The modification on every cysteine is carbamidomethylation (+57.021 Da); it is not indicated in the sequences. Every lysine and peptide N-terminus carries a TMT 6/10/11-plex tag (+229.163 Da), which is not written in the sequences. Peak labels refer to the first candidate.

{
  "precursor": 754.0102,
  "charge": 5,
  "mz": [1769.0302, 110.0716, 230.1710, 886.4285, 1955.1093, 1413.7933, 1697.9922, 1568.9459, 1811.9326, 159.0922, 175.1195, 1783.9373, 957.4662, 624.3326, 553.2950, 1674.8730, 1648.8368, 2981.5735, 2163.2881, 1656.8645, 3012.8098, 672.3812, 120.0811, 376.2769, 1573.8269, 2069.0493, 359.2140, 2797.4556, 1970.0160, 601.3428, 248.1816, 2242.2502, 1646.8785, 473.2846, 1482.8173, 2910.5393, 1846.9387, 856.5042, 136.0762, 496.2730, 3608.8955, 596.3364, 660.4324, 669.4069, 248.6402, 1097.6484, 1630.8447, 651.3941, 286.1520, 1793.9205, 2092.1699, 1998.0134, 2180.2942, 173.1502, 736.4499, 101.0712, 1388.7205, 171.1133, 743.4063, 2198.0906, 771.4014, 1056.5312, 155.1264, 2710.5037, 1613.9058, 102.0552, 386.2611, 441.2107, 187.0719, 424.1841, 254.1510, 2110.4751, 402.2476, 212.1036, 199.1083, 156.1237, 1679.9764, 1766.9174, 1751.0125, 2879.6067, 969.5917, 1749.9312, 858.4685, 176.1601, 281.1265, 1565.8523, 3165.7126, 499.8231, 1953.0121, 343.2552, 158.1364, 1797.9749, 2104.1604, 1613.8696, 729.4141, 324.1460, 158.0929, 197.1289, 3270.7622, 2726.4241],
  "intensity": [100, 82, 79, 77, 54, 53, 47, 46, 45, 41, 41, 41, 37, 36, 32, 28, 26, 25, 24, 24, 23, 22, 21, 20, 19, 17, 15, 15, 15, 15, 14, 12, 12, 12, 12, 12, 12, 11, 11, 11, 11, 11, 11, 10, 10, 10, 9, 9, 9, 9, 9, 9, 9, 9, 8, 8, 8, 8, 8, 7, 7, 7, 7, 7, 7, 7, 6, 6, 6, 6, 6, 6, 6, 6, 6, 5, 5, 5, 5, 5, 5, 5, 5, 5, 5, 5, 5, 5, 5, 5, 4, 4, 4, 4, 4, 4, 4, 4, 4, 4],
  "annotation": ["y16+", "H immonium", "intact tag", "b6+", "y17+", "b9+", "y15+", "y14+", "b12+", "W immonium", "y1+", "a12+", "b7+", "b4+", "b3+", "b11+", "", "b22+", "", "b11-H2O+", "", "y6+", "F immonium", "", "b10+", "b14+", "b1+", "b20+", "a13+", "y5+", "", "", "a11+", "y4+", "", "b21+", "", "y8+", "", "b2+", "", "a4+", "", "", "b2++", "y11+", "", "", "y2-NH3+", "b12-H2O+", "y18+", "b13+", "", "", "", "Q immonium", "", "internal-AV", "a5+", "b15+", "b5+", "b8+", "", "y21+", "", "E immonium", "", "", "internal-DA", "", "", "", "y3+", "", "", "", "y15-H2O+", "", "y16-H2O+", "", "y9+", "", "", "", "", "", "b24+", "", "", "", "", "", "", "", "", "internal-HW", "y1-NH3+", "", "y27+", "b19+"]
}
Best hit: EHGAFDAVKCTHWAEGGKGALALAQAVQR
Match confidence: 99%
Other candidates: none
PTMs: only the fixed ones
Calculated mass: 3765.0142 Da
Mass error: +0.1 ppm
Backbone bonds with an ion: 25 of 28
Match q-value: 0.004
Measured neutral mass: 3765.015 Da
Order not fixed by the main ion series: G16-K18, V27-Q28

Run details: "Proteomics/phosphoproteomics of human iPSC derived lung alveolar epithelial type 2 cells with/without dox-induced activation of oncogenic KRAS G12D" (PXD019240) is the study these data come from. Biological source: Homo sapiens. Conditions of this sample: strain: iPSC line with NKX2-1 GFP and SFTPC tdTomato reporters; material: iPSC-derived alveolar epithelial type 2 cells; genotype: doxycycline-inducible KRAS G12D in AAVS1; extract: whole proteome; tmt mix: doxycycline vs vehicle. The protease used was trypsin. Acquisition instrument: Q Exactive HF-X. Fragment m/z values are singly charged equivalents where a charge could be assigned, and as recorded otherwise.